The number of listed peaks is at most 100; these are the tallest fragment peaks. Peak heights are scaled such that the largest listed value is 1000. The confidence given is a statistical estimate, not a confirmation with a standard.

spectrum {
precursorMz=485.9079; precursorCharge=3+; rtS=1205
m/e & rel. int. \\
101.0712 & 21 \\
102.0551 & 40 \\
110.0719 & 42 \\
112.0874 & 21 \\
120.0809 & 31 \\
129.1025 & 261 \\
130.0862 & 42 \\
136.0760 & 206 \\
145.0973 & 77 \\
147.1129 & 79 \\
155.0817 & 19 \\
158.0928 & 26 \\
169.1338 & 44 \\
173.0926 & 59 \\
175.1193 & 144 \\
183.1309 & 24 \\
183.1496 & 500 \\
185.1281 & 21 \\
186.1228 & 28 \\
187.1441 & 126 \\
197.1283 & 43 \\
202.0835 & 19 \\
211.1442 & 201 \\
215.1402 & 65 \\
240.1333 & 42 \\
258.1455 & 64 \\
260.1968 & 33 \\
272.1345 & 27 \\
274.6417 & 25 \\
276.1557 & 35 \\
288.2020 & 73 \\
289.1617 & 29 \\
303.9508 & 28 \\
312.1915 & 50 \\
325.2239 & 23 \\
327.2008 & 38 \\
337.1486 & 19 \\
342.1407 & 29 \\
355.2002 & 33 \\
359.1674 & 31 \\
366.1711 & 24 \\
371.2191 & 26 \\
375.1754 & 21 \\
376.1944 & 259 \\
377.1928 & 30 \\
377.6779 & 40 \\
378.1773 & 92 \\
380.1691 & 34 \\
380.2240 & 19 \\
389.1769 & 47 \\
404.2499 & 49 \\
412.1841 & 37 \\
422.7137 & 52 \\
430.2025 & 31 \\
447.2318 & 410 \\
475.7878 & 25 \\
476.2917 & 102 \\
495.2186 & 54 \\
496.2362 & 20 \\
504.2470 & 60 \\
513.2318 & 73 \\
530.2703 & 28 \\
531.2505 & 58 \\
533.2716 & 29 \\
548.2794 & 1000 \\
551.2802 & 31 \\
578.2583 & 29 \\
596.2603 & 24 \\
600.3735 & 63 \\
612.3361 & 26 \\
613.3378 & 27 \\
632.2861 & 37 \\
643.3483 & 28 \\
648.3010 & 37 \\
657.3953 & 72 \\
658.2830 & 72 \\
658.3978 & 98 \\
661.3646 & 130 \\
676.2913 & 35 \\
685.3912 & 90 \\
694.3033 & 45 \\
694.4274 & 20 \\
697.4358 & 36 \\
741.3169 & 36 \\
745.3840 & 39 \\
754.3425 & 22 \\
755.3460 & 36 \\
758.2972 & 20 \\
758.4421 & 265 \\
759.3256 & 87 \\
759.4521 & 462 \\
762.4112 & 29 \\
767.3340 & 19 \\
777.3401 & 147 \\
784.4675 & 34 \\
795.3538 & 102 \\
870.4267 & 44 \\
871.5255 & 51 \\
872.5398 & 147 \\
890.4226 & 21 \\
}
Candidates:
1. EDKGTYTITASNR 98%
Monoisotopic mass: 1454.7001 Da
Bonds covered: 7 of 12
Organism: Mus musculus
Measured neutral mass: 1454.702 Da
Residues the ladder does not order: E1-Y6
Ion assignments: 102.0551 is a1+, 112.0874 is immonium R-NH3, 136.0760 is immonium Y, 145.0973 is internal-TA-CO, 155.0817 is internal-TA-H2O, 158.0928 is y1-NH3+, 173.0926 is internal-TA, 175.1193 is y1+, 186.1228 is internal-KG, 187.1441 is internal-TI-CO, 197.1283 is internal-TI-H2O, 202.0835 is internal-SN, 215.1402 is internal-TI, 272.1345 is y2-NH3+, 274.6417 is y5++, 289.1617 is y2+, 359.1674 is y3-NH3+, 376.1944 is y3+, 389.1769 is b7-H2O++, 412.1841 is b4-H2O+, 430.2025 is y4-NH3+, 447.2318 is y4+, 496.2362 is b9-H2O++, 513.2318 is b5-H2O+, 530.2703 is y5-H2O+, 533.2716 is y10-H2O++, 548.2794 is y5+, 643.3483 is y6-H2O+, 661.3646 is y6+, 676.2913 is b6-H2O+, 694.3033 is b6+, 745.3840 is y7-NH3+, 762.4112 is y7+, 777.3401 is b7-H2O+, 795.3538 is b7+, 890.4226 is b8-H2O+

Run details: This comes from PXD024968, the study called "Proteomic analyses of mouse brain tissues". The origin of the sample is Mus musculus. Digestion was done with trypsin. Instrument: Q Exactive HF, HCD.